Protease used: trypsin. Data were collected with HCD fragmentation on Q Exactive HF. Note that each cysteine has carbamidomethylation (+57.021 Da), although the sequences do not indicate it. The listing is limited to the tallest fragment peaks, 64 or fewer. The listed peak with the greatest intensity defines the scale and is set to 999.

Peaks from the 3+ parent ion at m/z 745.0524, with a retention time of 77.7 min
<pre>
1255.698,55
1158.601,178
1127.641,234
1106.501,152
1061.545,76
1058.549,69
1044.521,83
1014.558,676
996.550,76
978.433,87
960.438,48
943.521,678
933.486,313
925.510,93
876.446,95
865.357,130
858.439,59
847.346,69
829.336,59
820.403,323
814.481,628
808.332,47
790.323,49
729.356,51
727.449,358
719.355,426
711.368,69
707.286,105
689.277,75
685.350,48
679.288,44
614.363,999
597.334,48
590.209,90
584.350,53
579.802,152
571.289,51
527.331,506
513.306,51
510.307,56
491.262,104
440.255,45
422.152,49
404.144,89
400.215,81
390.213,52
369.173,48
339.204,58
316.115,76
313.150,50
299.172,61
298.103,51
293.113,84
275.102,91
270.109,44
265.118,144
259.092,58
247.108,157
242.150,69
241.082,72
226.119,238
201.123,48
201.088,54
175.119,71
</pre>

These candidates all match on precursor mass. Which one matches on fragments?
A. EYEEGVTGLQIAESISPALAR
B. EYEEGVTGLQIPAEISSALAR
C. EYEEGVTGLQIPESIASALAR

(A)
Matching the b and y ions to the spectrum gives 16 for A, 11 for B and 11 for C.

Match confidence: 99%
Peaks accounted for:
m/z 175.119: y1
m/z 201.088: internal AE
m/z 201.123: internal VT
m/z 241.082: internal EE-H2O
m/z 242.150: internal LQ
m/z 259.092: internal EE
m/z 265.118: a2
m/z 275.102: b2-H2O
m/z 293.113: b2
m/z 298.103: internal EEG-H2O
m/z 299.172: y6-NH3++
m/z 316.115: internal EEG
m/z 404.144: b3-H2O
m/z 422.152: b3
m/z 510.307: y5-NH3
m/z 527.331: y5
m/z 590.209: b5-H2O
m/z 597.334: y6-NH3
m/z 614.363: y6
m/z 689.277: b6-H2O
m/z 707.286: b6
m/z 727.449: y7
m/z 790.323: b7-H2O
m/z 808.332: b7
m/z 814.481: y8
m/z 847.346: b8-H2O
m/z 865.357: b8
m/z 925.510: y9-H2O
m/z 943.521: y9
m/z 960.438: b9-H2O
m/z 978.433: b9
m/z 996.550: y10-H2O
m/z 1014.558: y10
m/z 1106.501: b10
m/z 1127.641: y11
m/z 1255.698: y12
Probable co-eluting peptide: LPQSTTTFLSPQITPMTGWK/3 at m/z 745.39, with b3 339.204, y3 390.213, y4 491.262, y6 719.355, y7 820.403, b8 876.446, y8 933.486, y9 1061.545, y10 1158.601